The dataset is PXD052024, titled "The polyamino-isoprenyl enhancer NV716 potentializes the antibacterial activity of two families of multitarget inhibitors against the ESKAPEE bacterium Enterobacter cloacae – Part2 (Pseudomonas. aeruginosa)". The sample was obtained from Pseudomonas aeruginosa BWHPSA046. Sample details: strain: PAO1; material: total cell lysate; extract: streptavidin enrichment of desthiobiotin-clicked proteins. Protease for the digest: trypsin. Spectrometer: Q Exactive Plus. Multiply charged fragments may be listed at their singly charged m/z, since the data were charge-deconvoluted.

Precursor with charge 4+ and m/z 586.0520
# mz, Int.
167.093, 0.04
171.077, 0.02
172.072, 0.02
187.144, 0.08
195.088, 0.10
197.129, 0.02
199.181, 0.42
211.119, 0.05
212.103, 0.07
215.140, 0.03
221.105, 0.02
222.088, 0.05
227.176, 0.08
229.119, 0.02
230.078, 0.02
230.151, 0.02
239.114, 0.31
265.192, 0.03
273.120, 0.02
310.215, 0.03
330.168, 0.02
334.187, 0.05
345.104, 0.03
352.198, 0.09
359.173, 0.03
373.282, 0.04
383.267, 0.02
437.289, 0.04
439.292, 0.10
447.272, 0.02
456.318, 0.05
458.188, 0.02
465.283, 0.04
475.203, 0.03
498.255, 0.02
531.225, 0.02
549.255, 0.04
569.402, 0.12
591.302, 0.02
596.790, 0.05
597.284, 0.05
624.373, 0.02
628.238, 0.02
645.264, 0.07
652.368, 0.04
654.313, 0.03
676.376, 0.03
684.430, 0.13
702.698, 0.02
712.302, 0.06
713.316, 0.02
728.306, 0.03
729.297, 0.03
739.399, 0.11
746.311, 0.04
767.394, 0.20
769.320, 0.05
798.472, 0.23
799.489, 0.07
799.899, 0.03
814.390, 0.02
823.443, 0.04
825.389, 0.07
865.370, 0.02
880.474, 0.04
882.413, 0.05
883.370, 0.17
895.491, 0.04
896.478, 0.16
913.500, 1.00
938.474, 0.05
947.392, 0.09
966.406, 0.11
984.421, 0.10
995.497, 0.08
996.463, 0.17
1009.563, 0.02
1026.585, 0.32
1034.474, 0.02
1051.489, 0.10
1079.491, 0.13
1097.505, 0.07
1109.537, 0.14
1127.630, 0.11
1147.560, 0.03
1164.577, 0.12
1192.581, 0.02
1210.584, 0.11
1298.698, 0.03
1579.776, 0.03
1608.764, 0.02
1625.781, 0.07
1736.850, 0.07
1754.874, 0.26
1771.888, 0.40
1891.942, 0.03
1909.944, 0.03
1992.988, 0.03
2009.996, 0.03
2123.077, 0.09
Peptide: no peptide assigned
Measured neutral mass: 2340.179 Da